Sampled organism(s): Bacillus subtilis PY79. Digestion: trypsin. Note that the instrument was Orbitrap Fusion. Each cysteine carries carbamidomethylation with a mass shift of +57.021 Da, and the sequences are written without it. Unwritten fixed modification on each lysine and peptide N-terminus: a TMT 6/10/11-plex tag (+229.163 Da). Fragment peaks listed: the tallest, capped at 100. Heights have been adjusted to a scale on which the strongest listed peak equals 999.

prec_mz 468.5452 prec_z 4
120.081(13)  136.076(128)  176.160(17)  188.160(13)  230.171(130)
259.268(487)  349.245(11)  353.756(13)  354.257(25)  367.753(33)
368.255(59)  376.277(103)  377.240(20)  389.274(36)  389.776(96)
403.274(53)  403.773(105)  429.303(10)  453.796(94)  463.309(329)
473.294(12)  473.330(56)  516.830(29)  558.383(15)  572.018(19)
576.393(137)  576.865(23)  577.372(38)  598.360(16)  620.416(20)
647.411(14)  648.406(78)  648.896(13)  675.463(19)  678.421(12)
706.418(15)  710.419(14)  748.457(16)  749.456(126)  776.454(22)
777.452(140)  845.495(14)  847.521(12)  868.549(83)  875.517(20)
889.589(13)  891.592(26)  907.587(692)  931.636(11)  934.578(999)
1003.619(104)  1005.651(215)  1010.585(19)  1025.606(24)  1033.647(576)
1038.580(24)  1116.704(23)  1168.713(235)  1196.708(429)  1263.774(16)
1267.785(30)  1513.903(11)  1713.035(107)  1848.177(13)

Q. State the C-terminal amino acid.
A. K = lysine.

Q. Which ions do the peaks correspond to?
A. 376.28 (y1 +K), 463.31 (y2 +S), 576.39 (y3 +L), 675.46 (y4 +V), 377.24 (b1 +F), 367.75 (b2^2+ +K), 403.27 (b3^2+ +A), 934.58 (b4 +E), 1033.65 (b5 +V), 1196.71 (b6 +Y), 748.46 (b9^2+ +VLS), 558.38 (y3-H2O), 349.25 (a1), 1005.65 (a5), 1168.71 (a6), 429.30 (KA internal), 120.08 (F immonium), 136.08 (Y immonium), 230.17 (cleaved tag)

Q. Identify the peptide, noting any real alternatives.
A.
* FKAEVYVLSK 99%

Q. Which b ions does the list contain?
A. b1, b2, b3, b4, b5, b6 and b9.

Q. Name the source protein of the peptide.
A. Elongation factor Tu (tuf, P33166), residues 307 to 316.

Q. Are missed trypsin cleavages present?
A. Missed after K2; count 1.

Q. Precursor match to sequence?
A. The computed m/z is 468.5457; the error is therefore -1.0 ppm.